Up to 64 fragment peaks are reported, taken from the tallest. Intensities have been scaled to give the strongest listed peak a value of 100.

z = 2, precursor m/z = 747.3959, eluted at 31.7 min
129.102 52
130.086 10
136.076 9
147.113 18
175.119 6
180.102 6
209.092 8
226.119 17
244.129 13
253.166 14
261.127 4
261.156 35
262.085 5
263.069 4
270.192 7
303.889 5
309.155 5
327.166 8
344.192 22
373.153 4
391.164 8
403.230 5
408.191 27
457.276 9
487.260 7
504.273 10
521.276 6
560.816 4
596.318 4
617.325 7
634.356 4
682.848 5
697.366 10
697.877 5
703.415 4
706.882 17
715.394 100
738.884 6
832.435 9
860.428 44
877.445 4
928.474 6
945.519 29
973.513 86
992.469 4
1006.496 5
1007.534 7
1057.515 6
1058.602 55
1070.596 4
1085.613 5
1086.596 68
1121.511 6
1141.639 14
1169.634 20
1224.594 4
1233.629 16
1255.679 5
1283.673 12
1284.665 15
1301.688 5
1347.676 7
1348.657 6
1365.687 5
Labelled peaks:
147.11,y1
261.16,y2
408.19,y3
521.28,y4
634.36,y5
1224.59,y9
270.19,b2
596.32,b4
697.37,b5
860.43,b6
973.51,b7
487.26,b7++
1086.60,b8
1233.63,b9
617.33,b9++
1347.68,b10
129.10,y1-H2O
130.09,y1-NH3
244.13,y2-NH3
344.19,y3-CH4SO
391.16,y3-NH3
457.28,y4-CH4SO
253.17,b2-NH3
1169.63,b9-CH4SO
1283.67,b10-CH4SO
832.44,a6
945.52,a7
1058.60,a8
715.39,precursor-CH4SO++
738.88,precursor-NH3++
261.13,int. IM[Oxidation]
262.09,int. M[Oxidation]N
136.08,immonium Y
Proposed peptide: IRYYTYLIM[Oxidation]NK - 99%
Modified residues: oxidation on M9
Calculated mass: 1492.7748 Da
Backbone bonds with an ion: 8 of 10
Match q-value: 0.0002
From protein: Complement C3 (C3, P01024)
Location: 487-497
Taxon: Homo sapiens
Precursor neutral mass: 1492.777 Da
Probably co-isolated: TKHRLQNEIEDLM[Oxidation]VDVER (3+, m/z 747.72): y1 175.12, y3 403.23, y7 877.45, y8 992.47, b8 1007.53, y9 1121.51

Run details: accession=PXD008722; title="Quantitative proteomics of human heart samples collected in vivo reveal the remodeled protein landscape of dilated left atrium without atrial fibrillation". Sample origin: Homo sapiens. Sample conditions: material: right atrium biopsy; clinical group: mitral valve regurgitation; fraction: 7. Proteolysis was carried out with trypsin. Instrument: Q Exactive, HCD.